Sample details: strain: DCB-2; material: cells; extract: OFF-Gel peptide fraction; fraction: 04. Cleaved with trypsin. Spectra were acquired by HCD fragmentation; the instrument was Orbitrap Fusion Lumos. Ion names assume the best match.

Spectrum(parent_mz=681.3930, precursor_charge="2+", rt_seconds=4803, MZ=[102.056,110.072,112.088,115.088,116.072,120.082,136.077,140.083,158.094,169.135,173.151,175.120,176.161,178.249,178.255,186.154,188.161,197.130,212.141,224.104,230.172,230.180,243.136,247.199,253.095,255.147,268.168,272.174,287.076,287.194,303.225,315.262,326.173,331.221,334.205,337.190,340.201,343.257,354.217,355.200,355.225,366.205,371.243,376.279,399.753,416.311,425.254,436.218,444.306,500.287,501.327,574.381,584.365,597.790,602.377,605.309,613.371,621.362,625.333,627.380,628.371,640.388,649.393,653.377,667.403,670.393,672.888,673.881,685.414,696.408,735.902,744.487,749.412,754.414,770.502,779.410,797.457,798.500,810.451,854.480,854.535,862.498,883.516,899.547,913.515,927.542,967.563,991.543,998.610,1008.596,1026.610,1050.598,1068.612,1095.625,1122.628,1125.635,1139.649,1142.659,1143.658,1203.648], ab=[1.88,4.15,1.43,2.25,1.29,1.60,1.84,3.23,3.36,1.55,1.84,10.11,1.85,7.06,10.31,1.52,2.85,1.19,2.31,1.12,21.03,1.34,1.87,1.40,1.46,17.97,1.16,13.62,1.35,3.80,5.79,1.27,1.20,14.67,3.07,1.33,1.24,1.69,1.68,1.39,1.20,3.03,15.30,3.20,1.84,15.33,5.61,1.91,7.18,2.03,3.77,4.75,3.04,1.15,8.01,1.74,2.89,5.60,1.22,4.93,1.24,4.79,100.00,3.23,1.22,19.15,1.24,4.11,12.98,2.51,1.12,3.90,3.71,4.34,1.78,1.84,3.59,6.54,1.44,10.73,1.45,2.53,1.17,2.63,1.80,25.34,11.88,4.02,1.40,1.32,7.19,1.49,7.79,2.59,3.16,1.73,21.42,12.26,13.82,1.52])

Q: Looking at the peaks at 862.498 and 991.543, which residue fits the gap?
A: The distance between the peaks is 129.045, which fits the residue mass of glutamate (E), 129.043.

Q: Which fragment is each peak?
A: 175.120 is y(1) +R; 272.174 is y(2) +P; 371.243 is y(3) +V; 500.287 is y(4) +E; 613.371 is y(5) +I; 331.221 is b(1) +(tmt)-T; 444.306 is b(2) +I; 501.327 is b(3) +G; 602.377 is b(4) +T; 749.412 is b(5) +M(ox); 862.498 is b(6) +I; 991.543 is b(7) +E; 158.094 is y(1)-NH3; 255.147 is y(2)-NH3; 354.217 is y(3)-NH3; 696.408 is y(6)-CH4SO; 797.457 is y(7)-CH4SO; 854.480 is y(8)-CH4SO; 967.563 is y(9)-CH4SO; 584.365 is b(4)-H2O; 685.414 is b(5)-CH4SO; 798.500 is b(6)-CH4SO; 927.542 is b(7)-CH4SO; 1026.610 is b(8)-CH4SO; 303.225 is a(1); 416.311 is a(2); 574.381 is a(4); 649.393 is precursor-CH4SO++; 326.173 is int. EVP; 102.056 is imm E; 112.088 is imm R-NH3; 230.172 is intact tag

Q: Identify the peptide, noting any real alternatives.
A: {"(tmt)-TIGTM(ox)IEVPR": 0.99}